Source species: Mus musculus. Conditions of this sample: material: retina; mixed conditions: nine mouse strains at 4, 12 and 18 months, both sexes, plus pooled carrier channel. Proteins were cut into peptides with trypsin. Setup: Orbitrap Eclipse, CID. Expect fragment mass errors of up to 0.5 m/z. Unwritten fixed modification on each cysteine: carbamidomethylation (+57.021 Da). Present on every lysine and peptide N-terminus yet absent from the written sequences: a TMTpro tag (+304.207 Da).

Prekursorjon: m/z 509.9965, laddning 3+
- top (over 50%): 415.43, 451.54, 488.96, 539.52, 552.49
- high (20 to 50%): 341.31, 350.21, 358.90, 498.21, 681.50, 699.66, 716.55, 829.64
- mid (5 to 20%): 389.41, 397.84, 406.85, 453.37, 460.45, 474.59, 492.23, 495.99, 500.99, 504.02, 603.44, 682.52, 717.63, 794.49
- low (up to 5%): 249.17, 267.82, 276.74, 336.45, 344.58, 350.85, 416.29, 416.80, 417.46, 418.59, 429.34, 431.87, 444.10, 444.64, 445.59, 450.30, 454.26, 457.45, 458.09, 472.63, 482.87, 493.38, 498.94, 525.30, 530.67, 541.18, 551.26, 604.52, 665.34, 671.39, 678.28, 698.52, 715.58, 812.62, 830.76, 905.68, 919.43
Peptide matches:
  LANILFTK - 0.99
Molecular formula: C60[13C]14H124N12[15N]4O17; Calculated mass: 1526.9681 Da; Precursor mass error: -0.3 ppm; Matched intensity: 73%; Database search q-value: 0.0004
Labelled peaks: y1 (451.54), y2 (552.49), y3 (699.66), y4 (812.62), b3 (603.44), b4 (716.55), b4^2 (358.90), b5 (829.64), b5^2 (415.43), b6^2 (488.96), b7^2 (539.52), y3-H2O (681.50), y4-H2O^2 (397.84), b4-H2O (698.52), parent-H2O^3 (504.02), b3 M+1 (604.52), b4 M+1 (717.63), b5 M+1 (830.76)